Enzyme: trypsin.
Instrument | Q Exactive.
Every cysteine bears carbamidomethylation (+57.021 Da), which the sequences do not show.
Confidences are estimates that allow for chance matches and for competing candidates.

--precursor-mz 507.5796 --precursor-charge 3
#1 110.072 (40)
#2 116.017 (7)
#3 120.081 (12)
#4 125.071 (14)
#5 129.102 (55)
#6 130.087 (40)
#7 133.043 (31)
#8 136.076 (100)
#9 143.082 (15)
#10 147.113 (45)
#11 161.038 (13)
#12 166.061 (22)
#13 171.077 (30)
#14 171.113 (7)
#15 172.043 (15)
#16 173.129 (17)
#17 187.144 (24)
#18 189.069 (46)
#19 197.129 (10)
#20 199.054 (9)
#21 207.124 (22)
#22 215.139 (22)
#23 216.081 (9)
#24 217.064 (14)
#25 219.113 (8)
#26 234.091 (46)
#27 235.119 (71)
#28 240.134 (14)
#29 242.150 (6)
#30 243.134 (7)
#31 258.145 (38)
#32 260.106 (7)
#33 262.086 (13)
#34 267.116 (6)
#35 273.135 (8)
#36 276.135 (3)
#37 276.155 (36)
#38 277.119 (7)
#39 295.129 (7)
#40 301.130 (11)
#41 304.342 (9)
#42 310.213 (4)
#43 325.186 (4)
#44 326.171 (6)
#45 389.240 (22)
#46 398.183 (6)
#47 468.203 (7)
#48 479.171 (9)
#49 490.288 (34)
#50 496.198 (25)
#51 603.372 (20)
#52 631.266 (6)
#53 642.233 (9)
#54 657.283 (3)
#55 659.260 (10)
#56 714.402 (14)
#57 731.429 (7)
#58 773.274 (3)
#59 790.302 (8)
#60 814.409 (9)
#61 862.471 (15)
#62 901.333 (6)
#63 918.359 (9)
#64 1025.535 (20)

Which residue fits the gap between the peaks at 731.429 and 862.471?
A gap of 131.042 fits methionine (M), residue mass 131.040.

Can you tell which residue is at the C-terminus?
Lysine (K).

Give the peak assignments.
110.072 is H immonium, 129.102 is y1-H2O, 130.087 is y1-NH3, 133.043 is a1, 136.076 is Y immonium, 147.113 is y1, 187.144 is int. LT-CO, 197.129 is int. LT-H2O, 207.124 is int. PH-CO, 215.139 is int. LT, 234.091 is a2, 235.119 is int. PH, 242.150 is int. QL, 243.134 is int. LE, 258.145 is y2-H2O, 260.106 is int. MQ, 262.086 is b2, 273.135 is int. HY-CO, 276.155 is y2, 301.130 is int. HY, 389.240 is y3, 398.183 is int. PHY, 468.203 is a4, 490.288 is y4, 496.198 is b4, 603.372 is y5, 631.266 is a5, 657.283 is int. PHYMQ, 659.260 is b5, 714.402 is y6-NH3, 731.429 is y6, 790.302 is b6, 862.471 is y7, 901.333 is b7-NH3, 918.359 is b7, 1025.535 is y8

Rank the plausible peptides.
{"CTPHYMQLTLEK": "very high"}

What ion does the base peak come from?
The peak at m/z 136.076 is Y immonium: the immonium ion of tyrosine.

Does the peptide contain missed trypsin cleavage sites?
Zero missed sites.

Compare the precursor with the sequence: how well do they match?
By calculation the m/z is 507.5794, which means an error of +0.4 ppm.

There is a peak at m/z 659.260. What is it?
m/z 659.260 = b5; the first 5 residues (CTPHY), charge 1+.